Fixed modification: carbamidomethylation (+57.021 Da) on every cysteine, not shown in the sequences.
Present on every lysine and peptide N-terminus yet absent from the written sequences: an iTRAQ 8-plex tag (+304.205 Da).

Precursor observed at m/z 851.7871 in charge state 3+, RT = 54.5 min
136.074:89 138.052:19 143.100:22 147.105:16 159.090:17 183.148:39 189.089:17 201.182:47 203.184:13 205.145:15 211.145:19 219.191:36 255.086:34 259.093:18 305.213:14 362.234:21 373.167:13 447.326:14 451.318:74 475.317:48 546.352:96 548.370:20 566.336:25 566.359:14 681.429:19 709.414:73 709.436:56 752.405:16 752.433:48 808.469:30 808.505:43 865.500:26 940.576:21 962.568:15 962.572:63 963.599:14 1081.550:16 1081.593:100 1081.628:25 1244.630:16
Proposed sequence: GLAYVGTDYLSFPLWDK
Match probability: 0.99
Modified residues: only the fixed ones | Calculated mass: 2552.3776 Da | Share of listed intensity explained: 56% | Bonds covered: 11 of 16 | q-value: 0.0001 | Measured neutral mass: 2552.339 Da
Assigned peaks: 136.074 imm Y; 159.090 imm W; 183.148 int(PL-28); 211.145 int(PL); 305.213 cleaved tag; 362.234 b1; 447.326 a2; 451.318 y1; 475.317 b2; 546.352 b3; 566.336 y2; 709.414 b4; 752.433 y3; 865.500 b6; 962.568 y5; 1081.593 b8; 1244.630 b9

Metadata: The sample derives from Arachis hypogaea. Recorded for this sample: run type: fraction series; material: shell; extract: high-pH reversed-phase peptide fraction; itraq channels: mixed treatment conditions. Protein cleavage by trypsin. Measurements were performed with TripleTOF 5600 as the instrument.